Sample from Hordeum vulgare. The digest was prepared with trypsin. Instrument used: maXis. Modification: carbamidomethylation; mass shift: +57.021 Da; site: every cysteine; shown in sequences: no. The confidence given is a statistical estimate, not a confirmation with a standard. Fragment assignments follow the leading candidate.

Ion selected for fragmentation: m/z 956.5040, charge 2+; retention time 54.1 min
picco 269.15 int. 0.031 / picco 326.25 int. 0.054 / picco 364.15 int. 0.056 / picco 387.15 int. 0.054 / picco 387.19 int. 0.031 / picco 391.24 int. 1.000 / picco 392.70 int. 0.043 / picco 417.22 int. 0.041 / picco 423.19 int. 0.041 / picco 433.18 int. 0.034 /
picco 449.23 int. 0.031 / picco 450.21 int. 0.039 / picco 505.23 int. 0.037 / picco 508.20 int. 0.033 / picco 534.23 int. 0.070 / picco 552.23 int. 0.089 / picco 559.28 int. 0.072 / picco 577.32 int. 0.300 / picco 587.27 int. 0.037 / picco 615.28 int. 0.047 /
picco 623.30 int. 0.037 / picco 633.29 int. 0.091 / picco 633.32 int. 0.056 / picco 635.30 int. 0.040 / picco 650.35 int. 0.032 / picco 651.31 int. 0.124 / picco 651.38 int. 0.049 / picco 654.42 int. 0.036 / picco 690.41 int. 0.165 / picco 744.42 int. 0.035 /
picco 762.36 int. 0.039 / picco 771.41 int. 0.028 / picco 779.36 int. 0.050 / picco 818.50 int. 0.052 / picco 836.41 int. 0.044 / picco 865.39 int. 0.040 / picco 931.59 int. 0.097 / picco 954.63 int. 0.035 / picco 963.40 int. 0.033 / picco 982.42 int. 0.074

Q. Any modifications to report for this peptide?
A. No, there is none to report.

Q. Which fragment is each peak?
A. b3 = 364.15; y3 = 391.24; b4-H2O = 433.18; b5-H2O = 534.23; b5 = 552.23; y4 = 577.32; a6 = 623.30; b6-H2O = 633.29; b6 = 651.31; y5 = 690.41; b7 = 779.36; y6 = 818.50; y7 = 931.59; b9-H2O = 963.40

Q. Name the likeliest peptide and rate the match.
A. FTDSTVQSDIKLWPFK
Posterior probability: 99%
Other possibilities: none

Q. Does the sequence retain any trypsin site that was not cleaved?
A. 1 missed, following K11.